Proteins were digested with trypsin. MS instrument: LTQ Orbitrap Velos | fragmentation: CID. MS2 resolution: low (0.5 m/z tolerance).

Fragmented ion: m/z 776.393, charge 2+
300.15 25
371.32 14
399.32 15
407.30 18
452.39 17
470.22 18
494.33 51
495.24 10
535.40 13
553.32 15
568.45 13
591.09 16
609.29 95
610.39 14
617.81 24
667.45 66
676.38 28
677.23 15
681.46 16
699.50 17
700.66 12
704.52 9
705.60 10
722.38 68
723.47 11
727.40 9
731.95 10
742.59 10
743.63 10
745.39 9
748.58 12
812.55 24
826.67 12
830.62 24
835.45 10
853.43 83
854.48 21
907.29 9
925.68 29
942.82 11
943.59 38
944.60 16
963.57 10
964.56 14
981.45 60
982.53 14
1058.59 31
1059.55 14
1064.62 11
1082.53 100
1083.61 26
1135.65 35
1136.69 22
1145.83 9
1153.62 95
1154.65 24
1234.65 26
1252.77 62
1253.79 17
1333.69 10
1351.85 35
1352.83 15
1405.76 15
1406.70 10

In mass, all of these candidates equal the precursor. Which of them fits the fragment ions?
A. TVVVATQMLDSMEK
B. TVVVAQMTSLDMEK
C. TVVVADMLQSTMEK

Candidate A. b and y ion matches: 20 for A, 13 for B and 12 for C.

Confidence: 0.99
What each peak is: {"300.15": "b3", "371.32": "a4", "399.32": "b4", "407.30": "y3", "452.39": "b5-H2O", "470.22": "b5", "494.33": "y4", "495.24": "y4 M+1", "553.32": "b6-H2O", "609.29": "y5", "610.39": "y5 M+1", "676.38": "y12++", "681.46": "b7-H2O", "699.50": "b7", "722.38": "y6", "723.47": "y6 M+1", "812.55": "b8-H2O", "830.62": "b8", "835.45": "y7-H2O", "853.43": "y7", "854.48": "y7 M+1", "943.59": "b9", "944.60": "b9 M+1", "981.45": "y8", "982.53": "y8 M+1", "1058.59": "b10", "1059.55": "b10 M+1", "1082.53": "y9", "1083.61": "y9 M+1", "1153.62": "y10", "1154.65": "y10 M+1", "1234.65": "y11-H2O", "1252.77": "y11", "1253.79": "y11 M+1", "1333.69": "y12-H2O", "1351.85": "y12", "1352.83": "y12 M+1", "1405.76": "b13", "1406.70": "b13 M+1"}